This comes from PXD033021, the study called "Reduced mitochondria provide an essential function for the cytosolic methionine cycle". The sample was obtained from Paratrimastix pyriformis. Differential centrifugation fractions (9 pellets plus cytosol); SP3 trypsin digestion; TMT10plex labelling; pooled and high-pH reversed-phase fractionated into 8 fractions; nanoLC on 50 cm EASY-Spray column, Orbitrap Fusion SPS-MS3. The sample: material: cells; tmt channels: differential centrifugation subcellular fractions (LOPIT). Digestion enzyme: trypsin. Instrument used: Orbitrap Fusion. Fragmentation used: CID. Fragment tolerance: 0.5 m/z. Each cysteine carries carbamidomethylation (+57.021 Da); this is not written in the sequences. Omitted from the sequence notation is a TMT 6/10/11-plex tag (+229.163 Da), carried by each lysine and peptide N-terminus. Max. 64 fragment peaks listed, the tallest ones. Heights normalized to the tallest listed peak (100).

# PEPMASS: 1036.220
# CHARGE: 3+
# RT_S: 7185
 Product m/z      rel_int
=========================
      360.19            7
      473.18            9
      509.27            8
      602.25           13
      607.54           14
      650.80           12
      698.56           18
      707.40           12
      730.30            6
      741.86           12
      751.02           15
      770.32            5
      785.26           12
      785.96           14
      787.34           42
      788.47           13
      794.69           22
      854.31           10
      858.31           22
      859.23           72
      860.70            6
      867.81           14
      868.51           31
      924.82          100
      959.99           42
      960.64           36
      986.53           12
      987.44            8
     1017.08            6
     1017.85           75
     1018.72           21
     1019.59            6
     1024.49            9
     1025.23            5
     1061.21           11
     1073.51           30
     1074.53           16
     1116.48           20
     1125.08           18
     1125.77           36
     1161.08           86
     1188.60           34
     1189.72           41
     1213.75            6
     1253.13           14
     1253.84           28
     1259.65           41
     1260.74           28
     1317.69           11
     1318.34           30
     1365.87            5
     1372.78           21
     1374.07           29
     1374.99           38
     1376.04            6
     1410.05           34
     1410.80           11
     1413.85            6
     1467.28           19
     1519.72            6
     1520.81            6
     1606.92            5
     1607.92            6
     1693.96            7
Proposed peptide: KEEATPVSLSSFLADSQAGQQ[Deamidated]LANR, probability 90% or KEEATPVSLSSFLADSQAGQ[Deamidated]QLANR, probability 10%
The site of the modification is ambiguous.
Mods: deamidation on Q21; Molecular formula: C128[13C]8H222N34[15N]2O46; Backbone bonds with an ion: 18 of 24; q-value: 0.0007; Protein match: Hyaluronan/mRNA-binding protein domain-containing protein (PAPYR_10430, A0ABQ8U5Z8); Residues: 203-227; Protein's organism: Paratrimastix pyriformis
Annotated peaks for the leading candidate:
- 360.19: y3
- 473.18: y4
- 509.27: b5 2+
- 602.25: y5
- 607.54: b7 2+
- 650.80: b8 2+
- 698.56: b2-H2O or b9-H2O 2+
- 707.40: b9 2+
- 730.30: y6
- 751.02: b10 2+
- 770.32: y7-NH3
- 787.34: y7
- 788.47: y7 M+1
- 794.69: b11 2+
- 858.31: y8
- 859.23: b12-H2O 2+
- 867.81: b12 2+
- 924.82: b13 2+
- 959.99: b14 2+
- 986.53: y9
- 987.44: y9 M+1
- 1017.85: b15 2+
- 1061.21: b16 2+
- 1073.51: y10
- 1074.53: y10 M+1
- 1116.48: b17-H2O 2+ or b17-NH3 2+
- 1125.08: b17 2+
- 1161.08: b18 2+
- 1188.60: y11
- 1213.75: b7
- 1253.13: b20 2+
- 1259.65: y12
- 1317.69: b21 2+
- 1372.78: y13
- 1374.07: b22 2+
- 1410.05: b23 2+
- 1413.85: b9
- 1519.72: y14
- 1520.81: y14 M+1
- 1606.92: y15
- 1607.92: y15 M+1
- 1693.96: y16